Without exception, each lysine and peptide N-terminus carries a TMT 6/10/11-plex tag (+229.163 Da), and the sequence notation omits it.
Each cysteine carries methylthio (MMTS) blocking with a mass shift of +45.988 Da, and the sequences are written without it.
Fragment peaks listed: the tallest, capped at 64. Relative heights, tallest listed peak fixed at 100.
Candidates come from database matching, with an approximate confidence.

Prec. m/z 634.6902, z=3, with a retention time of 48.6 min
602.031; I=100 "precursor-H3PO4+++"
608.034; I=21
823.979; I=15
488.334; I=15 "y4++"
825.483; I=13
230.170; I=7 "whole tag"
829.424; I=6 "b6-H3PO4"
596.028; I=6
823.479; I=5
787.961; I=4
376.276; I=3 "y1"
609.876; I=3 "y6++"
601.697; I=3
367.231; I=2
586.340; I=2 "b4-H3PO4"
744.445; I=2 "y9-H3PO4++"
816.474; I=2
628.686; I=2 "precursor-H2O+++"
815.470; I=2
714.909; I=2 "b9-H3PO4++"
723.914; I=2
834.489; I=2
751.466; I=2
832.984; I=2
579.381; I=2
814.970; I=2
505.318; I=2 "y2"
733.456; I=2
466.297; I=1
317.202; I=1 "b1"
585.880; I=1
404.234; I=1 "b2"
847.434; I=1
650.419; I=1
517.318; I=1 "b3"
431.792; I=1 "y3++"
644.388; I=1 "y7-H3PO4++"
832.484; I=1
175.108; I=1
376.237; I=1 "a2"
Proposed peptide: SSIS[Phospho]QDLKEK (0.99)
Mods: phosphorylation on S4
Molecular formula: C71[13C]12H144N16[15N]3O28P
Calculated mass: 1901.0479 Da
Precursor mass error: +0.4 ppm
Explained intensity: 62%
Bond coverage: 8 of 9
From protein: Cardiomyopathy-associated protein 5 (Cmya5, Q70KF4)
Protein positions: 2053-2062
Protein's organism: Mus musculus
Measured neutral mass: 1901.049 Da
Stretches of unproven order: Q5-D6

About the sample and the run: Species of origin: Mus musculus. The sample: strain: C57BL/6J; material: quadriceps muscle; extract: TiO2 phosphopeptide enrichment (acetyl-lysine flow-through); sex: male; mixed groups: young, aged, aged + Corylin, pooled reference. The protein sample was treated with trypsin for digestion. The peptides were measured on Orbitrap Fusion Lumos.